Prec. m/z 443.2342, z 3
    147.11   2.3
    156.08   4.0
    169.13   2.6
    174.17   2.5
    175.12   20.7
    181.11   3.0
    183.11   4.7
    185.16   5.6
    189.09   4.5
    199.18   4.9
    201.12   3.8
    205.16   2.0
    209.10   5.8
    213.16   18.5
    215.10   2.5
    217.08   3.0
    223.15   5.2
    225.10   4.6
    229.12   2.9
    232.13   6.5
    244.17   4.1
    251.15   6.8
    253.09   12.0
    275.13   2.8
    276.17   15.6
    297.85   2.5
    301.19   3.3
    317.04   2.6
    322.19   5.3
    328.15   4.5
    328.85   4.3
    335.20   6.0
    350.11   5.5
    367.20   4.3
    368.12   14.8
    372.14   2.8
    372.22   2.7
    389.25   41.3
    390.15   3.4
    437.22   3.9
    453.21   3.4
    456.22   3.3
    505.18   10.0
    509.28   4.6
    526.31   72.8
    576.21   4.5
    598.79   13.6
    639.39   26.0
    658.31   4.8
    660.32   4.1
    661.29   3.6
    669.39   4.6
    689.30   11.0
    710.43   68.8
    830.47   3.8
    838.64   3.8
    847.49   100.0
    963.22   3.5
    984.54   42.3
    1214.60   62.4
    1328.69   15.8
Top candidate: LDDHHALHLTR (very high)
PTMs: none | Matched intensity: 80% | Cleavages seen: 10 of 10 | Taxon: Homo sapiens | Precursor neutral mass: 1326.681 Da | Cleavage: one end was not made by the enzyme | Order not shown by the fragments: none
What each peak is: 175.12 [y1], 181.11 [HA-28 internal], 201.12 [a2], 209.10 [HA internal], 223.15 [LH-28 internal], 225.10 [DH-28 internal], 229.12 [b2], 251.15 [LH internal], 253.09 [DH internal], 275.13 [HH internal], 276.17 [y2], 322.19 [HAL internal], 328.85 [y8(3+)], 367.20 [y9(3+)], 368.12 [DDH internal], 372.22 [y3-17], 389.25 [y3], 390.15 [DHH internal], 437.22 [p-18(3+)], 505.18 [DDHH internal], 509.28 [y4-17], 526.31 [y4], 598.79 [y10-18(2+)], 639.39 [y5], 689.30 [b6], 710.43 [y6], 830.47 [y7-17], 847.49 [y7], 984.54 [y8], 1214.60 [y10]

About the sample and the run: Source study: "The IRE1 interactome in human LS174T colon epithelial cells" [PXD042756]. Species sampled: Homo sapiens. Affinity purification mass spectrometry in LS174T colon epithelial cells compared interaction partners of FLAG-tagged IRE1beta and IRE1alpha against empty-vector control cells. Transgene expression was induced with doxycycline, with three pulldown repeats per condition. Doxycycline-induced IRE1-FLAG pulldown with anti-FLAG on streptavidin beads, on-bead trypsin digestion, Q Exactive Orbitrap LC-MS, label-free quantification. Conditions of this sample: strain: LS174T; material: colon epithelial cell line. enzyme=trypsin. Tandem mass spectra were obtained on Q Exactive. Processing: isotope clusters collapsed and converted to charge 1; other peaks left as measured.